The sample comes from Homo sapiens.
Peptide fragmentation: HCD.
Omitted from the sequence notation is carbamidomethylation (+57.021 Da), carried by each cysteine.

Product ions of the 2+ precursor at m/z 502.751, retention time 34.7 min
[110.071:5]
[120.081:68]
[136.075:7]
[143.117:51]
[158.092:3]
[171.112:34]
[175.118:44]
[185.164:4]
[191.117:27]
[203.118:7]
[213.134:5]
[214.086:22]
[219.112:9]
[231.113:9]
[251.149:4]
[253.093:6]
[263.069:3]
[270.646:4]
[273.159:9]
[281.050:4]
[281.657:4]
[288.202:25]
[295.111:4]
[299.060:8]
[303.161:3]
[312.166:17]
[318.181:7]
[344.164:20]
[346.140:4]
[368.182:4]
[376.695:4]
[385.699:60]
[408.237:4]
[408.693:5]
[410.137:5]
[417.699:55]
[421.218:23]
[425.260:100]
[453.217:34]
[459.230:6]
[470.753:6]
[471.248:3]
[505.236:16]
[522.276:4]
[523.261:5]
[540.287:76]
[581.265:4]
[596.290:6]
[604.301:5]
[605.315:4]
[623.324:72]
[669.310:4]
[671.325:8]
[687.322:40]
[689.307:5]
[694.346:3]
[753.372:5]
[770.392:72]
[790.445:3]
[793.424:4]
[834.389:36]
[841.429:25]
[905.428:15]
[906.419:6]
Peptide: VAFM(ox)DHIR (confidence 99%)
Mods: oxidation on M4 | Formula: C44H69N13O12S | Monoisotopic mass: 1003.4909 Da | Intensity explained: 85% | Backbone bonds with an ion: 7 of 7 | Neutral mass: 1003.487 Da | Order taken from the database: none
Fragment matches: 425.26 [y3]; 540.29 [y4]; 770.39 [y6-64]; 623.32 [y5-64]; 120.08 [immonium F]; 385.70 [y6-64(2+)]; 417.70 [y6(2+)]; 143.12 [a2]; 175.12 [y1]; 687.32 [y5]; 834.39 [y6]; 453.22 [y7(2+)]; 171.11 [b2]; 191.12 [int. AF-28]; 841.43 [y7-64]; 288.20 [y2]; 421.22 [y7-64(2+)]; 344.16 [y5(2+)]; 312.17 [y5-64(2+)]; 905.43 [y7]; 219.11 [int. AF]; 318.18 [b3]; 253.09 [int. DH]; 470.75 [p-64(2+)]; 410.14 [int. FM(ox)D]; 408.69 [y6-18(2+)]; 110.07 [immonium H]; 523.26 [y4-17]; 295.11 [int. FM(ox)]; 669.31 [y5-18]; 408.24 [y3-17]; 522.28 [y4-18]; 251.15 [int. HI]; 270.65 [y4(2+)]; 263.07 [int. M(ox)D]; 158.09 [y1-17]